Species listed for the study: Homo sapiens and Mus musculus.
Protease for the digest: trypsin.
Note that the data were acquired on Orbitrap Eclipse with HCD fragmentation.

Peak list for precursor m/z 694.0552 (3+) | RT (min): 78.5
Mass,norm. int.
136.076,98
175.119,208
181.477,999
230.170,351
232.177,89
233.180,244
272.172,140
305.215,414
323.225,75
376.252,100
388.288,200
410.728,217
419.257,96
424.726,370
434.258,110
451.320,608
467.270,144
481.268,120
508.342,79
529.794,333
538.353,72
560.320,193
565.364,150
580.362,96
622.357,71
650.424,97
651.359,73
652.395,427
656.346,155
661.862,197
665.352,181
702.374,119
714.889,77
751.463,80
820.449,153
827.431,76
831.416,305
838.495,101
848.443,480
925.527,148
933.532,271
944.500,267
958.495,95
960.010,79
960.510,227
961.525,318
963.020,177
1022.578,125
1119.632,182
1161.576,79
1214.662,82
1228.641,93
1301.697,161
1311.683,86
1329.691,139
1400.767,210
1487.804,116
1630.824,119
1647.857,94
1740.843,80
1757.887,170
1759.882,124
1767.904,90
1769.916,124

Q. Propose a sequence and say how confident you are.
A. [+304.2071]-EREELPPSSVSNK[+304.2071]
Est. probability: 0.99

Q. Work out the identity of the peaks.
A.
305.22: whole tag
424.73: b4++
434.26: b1
451.32: y1
481.27: b5++
529.79: b6++
560.32: y8++
565.36: y2
652.40: y3
656.35: b9-H2O++
665.35: b9++
702.37: b3-NH3
714.89: b10++
751.46: y4
820.45: a4
831.42: b4-NH3
838.50: y5
848.44: b4
925.53: y6
933.53: a5
944.50: b5-NH3
961.53: b5
1022.58: y7
1119.63: y8
1301.70: a9
1311.68: b9-H2O
1329.69: b9